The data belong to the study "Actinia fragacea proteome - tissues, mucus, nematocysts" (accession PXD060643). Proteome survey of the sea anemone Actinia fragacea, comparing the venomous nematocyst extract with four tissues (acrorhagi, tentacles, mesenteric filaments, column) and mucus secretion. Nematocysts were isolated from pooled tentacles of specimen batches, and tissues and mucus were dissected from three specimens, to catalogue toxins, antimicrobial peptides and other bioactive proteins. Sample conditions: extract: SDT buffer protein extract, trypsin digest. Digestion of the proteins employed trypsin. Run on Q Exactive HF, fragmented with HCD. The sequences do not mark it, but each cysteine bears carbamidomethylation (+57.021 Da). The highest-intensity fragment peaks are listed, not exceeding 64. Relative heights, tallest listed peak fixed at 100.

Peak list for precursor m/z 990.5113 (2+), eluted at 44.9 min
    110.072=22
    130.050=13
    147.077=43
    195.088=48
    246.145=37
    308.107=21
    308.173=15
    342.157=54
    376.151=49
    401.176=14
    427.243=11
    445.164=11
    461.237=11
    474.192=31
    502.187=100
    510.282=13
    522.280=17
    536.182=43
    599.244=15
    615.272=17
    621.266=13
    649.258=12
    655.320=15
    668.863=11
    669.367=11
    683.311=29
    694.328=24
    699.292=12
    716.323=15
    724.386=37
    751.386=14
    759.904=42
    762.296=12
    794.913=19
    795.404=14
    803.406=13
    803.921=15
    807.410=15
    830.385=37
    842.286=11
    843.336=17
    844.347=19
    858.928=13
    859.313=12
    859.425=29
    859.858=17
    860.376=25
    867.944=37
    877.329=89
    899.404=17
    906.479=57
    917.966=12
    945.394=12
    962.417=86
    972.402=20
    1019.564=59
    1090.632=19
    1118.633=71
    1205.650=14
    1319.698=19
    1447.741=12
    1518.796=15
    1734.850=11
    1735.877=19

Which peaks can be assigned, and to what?
y1 +Q at 147.077; y2 +V at 246.145; b4 at 522.280; b6 +GD at 694.328; b7 +L at 807.410; b8 +V at 906.479; b9 +I at 1019.564; b9(2+) at 510.282; b10 +V at 1118.633; b11 +S at 1205.650; b12 +N at 1319.698; b13 +Q at 1447.741; b13(2+) at 724.386; b14 +A at 1518.796; b14(2+) at 759.904; b15(2+) +S at 803.406; b16 +E at 1734.850; b16(2+) at 867.944; y1-NH3 at 130.050; b14-NH3(2+) at 751.386; b15-NH3(2+) at 794.913; b16-H2O(2+) at 858.928; b16-NH3(2+) at 859.425; a10 at 1090.632; int(LHG) at 308.173; int(SNQA) at 401.176; imm H at 110.072

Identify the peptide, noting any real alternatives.
DRLHGDLVIVSNQASEVQ 0.99

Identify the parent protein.
Major antigen-like (LOC116302485, A0A6P8ILG1, Actinia tenebrosa), residues 2016 to 2033.

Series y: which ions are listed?
y1 and y2.

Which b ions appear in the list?
b4, b6, b7, b8, b9, b10, b11, b12, b13, b14, b15 and b16.